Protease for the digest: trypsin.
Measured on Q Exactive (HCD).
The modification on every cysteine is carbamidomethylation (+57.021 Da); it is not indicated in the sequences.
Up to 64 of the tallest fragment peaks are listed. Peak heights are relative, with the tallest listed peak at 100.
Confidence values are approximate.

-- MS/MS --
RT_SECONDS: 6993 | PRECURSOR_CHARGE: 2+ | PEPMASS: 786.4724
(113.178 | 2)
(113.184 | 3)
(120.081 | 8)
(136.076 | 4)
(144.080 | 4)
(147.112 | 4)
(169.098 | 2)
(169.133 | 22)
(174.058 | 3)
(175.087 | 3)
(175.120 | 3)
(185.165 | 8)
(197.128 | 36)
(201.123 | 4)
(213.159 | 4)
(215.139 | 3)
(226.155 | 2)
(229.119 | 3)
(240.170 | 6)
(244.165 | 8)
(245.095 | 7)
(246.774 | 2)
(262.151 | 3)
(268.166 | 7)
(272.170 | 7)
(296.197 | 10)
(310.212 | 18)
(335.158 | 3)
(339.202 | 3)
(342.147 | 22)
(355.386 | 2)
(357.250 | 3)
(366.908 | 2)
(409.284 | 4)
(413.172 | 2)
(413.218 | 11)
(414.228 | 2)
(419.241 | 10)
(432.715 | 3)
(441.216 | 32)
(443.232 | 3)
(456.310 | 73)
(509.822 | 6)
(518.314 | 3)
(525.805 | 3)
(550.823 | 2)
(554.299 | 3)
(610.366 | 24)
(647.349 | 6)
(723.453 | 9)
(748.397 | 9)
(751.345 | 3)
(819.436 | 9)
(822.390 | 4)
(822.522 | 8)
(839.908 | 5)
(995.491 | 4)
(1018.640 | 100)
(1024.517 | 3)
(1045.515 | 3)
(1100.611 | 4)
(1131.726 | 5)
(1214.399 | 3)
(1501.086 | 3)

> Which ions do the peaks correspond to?
174.058: b1
175.120: y1
245.095: b2
268.166: internal APV
272.170: y2
296.197: internal PVV
310.212: internal PVL
339.202: internal PLQ
342.147: b3
409.284: internal VLPV
441.216: b4
509.822: y9^2+
554.299: b5
610.366: y5
723.453: y6
822.522: y7
1018.640: y9
1131.726: y10

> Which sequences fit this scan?
(ac)-MAPVLPVVLPLQPR [0.99]